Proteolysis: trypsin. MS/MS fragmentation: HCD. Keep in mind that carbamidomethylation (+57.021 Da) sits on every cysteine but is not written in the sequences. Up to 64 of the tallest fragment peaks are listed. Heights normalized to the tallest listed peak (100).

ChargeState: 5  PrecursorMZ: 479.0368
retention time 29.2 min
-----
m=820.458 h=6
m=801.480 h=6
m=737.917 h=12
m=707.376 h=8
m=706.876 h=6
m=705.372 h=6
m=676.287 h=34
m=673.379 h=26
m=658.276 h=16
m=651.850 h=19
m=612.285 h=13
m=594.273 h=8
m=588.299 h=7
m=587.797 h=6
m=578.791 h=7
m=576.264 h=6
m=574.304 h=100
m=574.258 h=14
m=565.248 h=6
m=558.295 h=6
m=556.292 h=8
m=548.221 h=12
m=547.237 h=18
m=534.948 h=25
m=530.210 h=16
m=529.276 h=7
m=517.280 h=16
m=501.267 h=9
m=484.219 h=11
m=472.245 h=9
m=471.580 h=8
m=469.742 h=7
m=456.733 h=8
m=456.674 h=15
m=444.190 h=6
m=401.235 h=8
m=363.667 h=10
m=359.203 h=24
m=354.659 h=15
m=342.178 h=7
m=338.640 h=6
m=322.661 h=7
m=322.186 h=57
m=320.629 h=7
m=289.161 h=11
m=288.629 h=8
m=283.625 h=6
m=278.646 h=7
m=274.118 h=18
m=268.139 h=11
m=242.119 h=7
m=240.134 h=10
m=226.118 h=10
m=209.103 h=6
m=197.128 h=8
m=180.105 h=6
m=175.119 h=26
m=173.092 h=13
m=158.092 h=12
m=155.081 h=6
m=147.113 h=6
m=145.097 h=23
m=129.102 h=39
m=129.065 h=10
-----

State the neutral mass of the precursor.
The m/z less the proton mass (1.00728), all multiplied by 5, is 2390.148 Da.

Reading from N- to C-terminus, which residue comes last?
R = arginine.

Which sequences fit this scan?
  ERM[+15.9949]DQITAQKEEDKVGGTPSR (99%)

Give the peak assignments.
175.119 = y1+, 359.203 = y3+, 180.105 = y3++, 517.280 = y5+, 574.304 = y6+, 673.379 = y7+, 801.480 = y8+, 401.235 = y8++, 587.797 = y11++, 651.850 = y12++, 501.267 = y14+++, 534.948 = y15+++, 548.221 = b4+, 676.287 = b5+, 338.640 = b5++, 158.092 = y1-NH3+, 342.178 = y3-NH3+, 556.292 = y6-H2O+, 278.646 = y6-H2O++, 578.791 = y11-H2O++, 706.876 = y13-H2O++, 268.139 = b2-H2O+, 484.219 = b4-CH4SO+, 530.210 = b4-H2O+, 612.285 = b5-CH4SO+, 658.276 = b5-H2O+, 472.245 = int EDKV, 547.237 = int RM[+15.9949]DQ, 588.299 = y11++ 13C, 707.376 = y13-H2O++ 13C